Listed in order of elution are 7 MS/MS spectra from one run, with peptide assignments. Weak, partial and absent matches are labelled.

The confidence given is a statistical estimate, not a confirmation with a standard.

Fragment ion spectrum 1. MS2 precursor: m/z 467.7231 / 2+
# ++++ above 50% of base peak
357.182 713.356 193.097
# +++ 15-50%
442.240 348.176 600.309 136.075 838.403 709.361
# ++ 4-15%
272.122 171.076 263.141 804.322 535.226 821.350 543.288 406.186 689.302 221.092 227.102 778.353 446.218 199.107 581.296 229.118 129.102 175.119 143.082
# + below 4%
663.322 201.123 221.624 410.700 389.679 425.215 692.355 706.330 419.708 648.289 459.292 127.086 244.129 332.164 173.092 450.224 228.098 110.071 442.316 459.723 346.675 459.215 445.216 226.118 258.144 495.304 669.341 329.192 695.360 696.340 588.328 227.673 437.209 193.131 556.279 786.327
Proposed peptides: no peptide assigned
Measured neutral mass: 933.432 Da

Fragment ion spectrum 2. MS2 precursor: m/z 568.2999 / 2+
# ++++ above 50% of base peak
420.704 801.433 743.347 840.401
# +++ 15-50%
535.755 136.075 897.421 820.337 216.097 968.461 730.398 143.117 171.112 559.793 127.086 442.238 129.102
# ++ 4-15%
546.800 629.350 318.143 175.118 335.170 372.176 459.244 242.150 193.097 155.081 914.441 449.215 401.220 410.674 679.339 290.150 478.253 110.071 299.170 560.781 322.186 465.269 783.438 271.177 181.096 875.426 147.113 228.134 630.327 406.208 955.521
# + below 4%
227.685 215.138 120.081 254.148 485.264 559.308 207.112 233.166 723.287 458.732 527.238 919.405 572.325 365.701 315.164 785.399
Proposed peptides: {"YK[Carbamyl]ATGLHFR": 0.65, "[Carbamyl]-YKATGLHFR": 0.10}
The doubt is over which residue is modified.
Measured neutral mass: 1134.585 Da
Peak identities (top candidate):
- y1, 175.118
- y2, 322.186
- y3, 459.244
- y4, 572.325
- y5, 629.350
- y6, 730.398
- y6^2, 365.701
- y7, 801.433
- y7^2, 401.220
- b2, 335.170
- b3, 406.208
- y8-NH3^2, 478.253
- b2-NH3, 318.143
- precursor-NH3^2, 559.793
- imm. H, 110.071
- imm. F, 120.081
- imm. Y, 136.075

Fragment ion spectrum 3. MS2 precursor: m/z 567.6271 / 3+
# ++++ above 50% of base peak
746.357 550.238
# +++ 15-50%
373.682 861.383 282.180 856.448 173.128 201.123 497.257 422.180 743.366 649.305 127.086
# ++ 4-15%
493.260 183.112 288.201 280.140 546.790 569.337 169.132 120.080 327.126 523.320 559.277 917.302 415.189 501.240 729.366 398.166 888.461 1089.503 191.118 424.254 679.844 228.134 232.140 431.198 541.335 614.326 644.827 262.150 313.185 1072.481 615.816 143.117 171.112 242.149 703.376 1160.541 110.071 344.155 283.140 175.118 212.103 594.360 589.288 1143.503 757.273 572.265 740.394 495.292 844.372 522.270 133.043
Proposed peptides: {"VTVAGLAGK[Carbamyl]DPVQC[Carbamidomethyl]SR": 0.90}
Chemical formula: C70H121N23O24S
Measured neutral mass: 1699.859 Da
Peak identities:
- y1, 175.118
- y2, 262.150
- y3, 422.180
- y4, 550.238
- y5, 649.305
- y6, 746.357
- y6^2, 373.682
- y7, 861.383
- y7^2, 431.198
- y9, 1089.503
- y10, 1160.541
- b2, 201.123
- b6, 541.335
- y9-NH3, 1072.481
- y10-NH3^2, 572.265
- b2-H2O, 183.112
- b3-H2O, 282.180
- b6-H2O, 523.320
- b7-H2O, 594.360
- a2, 173.128
- int. VA-CO, 143.117
- int. VA, 171.112
- int. VQ, 228.134
- int. AGL, 242.149
- int. AGLA, 313.185
- int. GK[Carbamyl]D, 344.155
- int. AGK[Carbamyl]D, 415.189
- imm. C(cam), 133.043

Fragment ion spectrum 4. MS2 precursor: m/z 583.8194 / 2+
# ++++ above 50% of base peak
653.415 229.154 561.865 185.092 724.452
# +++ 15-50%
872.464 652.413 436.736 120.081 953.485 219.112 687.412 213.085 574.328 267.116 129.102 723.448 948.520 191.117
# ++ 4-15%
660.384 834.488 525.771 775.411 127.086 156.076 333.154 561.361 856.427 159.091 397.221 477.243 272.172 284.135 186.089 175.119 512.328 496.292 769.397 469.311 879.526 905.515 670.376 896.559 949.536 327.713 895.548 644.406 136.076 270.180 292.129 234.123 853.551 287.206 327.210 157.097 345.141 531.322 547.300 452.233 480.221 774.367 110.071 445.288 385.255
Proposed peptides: {"FANFIEK[Carbamyl]VR": 0.90}
Chemical formula: C54H83N15O14
Measured neutral mass: 1165.624 Da
Peak identities:
- y1, 175.119
- y3, 445.288
- y4, 574.328
- y5, 687.412
- y6, 834.488
- y7, 948.520
- b2, 219.112
- b3, 333.154
- b4, 480.221
- y5-NH3, 670.376
- a2, 191.117
- imm. F, 120.081

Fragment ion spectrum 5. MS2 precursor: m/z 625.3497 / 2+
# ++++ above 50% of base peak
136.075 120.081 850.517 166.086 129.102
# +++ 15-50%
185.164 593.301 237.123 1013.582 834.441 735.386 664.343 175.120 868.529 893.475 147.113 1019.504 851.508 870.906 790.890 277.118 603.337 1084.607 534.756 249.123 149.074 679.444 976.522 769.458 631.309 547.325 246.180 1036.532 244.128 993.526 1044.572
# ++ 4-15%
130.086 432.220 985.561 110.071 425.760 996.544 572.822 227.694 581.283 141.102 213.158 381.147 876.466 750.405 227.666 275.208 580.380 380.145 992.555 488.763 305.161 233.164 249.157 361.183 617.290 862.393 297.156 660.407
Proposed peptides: {"KPVIAAVNGYAF": 0.80}
Measured neutral mass: 1248.685 Da
Peak identities:
- y1, 166.086
- y2, 237.123
- b6, 580.380
- b7, 679.444
- b9, 850.517
- b9^2, 425.760
- b10, 1013.582
- b11, 1084.607
- b10-NH3, 996.544
- imm. F, 120.081
- imm. Y, 136.075

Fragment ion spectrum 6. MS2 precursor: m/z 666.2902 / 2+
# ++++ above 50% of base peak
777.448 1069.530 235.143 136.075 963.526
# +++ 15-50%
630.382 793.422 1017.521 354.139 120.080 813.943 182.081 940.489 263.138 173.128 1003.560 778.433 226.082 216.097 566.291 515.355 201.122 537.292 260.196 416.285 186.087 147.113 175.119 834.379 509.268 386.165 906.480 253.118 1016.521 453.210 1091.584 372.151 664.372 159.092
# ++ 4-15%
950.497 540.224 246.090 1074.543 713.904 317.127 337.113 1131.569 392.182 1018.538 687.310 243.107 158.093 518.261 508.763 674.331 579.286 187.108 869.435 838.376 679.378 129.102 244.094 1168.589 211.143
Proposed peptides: {"SQC[Carbamidomethyl]TPLFMNAY": 0.80}
Measured neutral mass: 1330.566 Da
Peak identities:
- y1, 182.081
- y2, 253.118
- b2, 216.097
- b6, 687.310
- b7, 834.379
- y7-NH3, 838.376
- imm. F, 120.080
- imm. Y, 136.075

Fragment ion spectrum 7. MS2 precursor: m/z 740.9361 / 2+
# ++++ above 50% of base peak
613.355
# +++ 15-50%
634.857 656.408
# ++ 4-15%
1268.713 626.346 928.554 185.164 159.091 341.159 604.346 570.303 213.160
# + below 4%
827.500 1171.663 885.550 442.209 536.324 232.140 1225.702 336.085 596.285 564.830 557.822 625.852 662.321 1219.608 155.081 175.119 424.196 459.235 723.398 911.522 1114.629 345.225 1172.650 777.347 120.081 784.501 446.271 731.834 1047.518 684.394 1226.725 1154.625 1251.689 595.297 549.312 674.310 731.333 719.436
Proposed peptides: {"LVPGWTK[Carbamyl]PITIGR": 0.65}
Measured neutral mass: 1479.858 Da
Peak identities:
- y1, 175.119
- y2, 232.140
- y3, 345.225
- y4, 446.271
- y6, 656.408
- y7, 827.500
- y8, 928.554
- y9, 1114.629
- y9^2, 557.822
- y10, 1171.663
- y11, 1268.713
- y11^2, 634.857
- y12^2, 684.394
- b2, 213.160
- y8-NH3, 911.522
- y9-NH3^2, 549.312
- y10-NH3, 1154.625
- y11-NH3, 1251.689
- y11-H2O^2, 625.852
- y11-NH3^2, 626.346
- a2, 185.164
- int. PG, 155.081
- int. PGW, 341.159
- int. PGWT, 442.209
- int. WTK[Carbamyl], 459.235
- imm. W, 159.091

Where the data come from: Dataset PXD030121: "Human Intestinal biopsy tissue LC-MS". organism=Homo sapiens. Experimental condition: material: colon biopsy tissue; clinical group: severe ulcerative colitis; treatment: none (no infliximab history). For digestion, trypsin was used. MS2 spectra: HCD, acquired on Orbitrap Exploris 480.